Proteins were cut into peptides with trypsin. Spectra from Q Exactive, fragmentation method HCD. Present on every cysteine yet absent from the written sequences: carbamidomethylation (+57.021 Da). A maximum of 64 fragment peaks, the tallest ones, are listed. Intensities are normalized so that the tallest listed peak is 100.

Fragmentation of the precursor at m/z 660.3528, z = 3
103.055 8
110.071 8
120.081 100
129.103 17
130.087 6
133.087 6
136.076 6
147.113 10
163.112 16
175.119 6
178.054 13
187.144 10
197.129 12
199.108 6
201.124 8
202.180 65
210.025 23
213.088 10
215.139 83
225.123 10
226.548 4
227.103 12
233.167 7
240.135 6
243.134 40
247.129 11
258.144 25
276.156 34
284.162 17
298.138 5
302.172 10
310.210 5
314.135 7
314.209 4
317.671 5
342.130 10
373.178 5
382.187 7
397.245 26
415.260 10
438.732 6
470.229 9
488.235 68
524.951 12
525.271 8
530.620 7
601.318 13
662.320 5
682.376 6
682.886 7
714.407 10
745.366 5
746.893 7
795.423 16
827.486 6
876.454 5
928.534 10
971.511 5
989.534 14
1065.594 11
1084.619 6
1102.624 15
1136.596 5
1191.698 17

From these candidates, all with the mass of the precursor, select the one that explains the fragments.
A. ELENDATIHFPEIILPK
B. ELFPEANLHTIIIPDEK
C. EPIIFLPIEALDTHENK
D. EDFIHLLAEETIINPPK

B: ELFPEANLHTIIIPDEK. Matched b and y ions stand at 2 for A, 11 for B, 3 for C and 1 for D.

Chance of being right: 0.99
Identified fragments: 110.071 = imm. H, 120.081 = imm. F, 129.103 = y1-18, 130.087 = y1-17, 147.113 = y1, 199.108 = internal PE-28, 213.088 = internal PD, 215.139 = a2, 225.123 = b2-18, 227.103 = internal PE, 243.134 = b2, 258.144 = y2-18, 276.156 = y2, 298.138 = internal PEA, 342.130 = internal PDE, 470.229 = y4-18, 488.235 = y4, 530.620 = y14^3+, 601.318 = y5, 662.320 = internal PEANLH, 682.376 = y12^2+, 714.407 = y6, 795.423 = y14^2+, 827.486 = y7, 928.534 = y8, 1065.594 = y9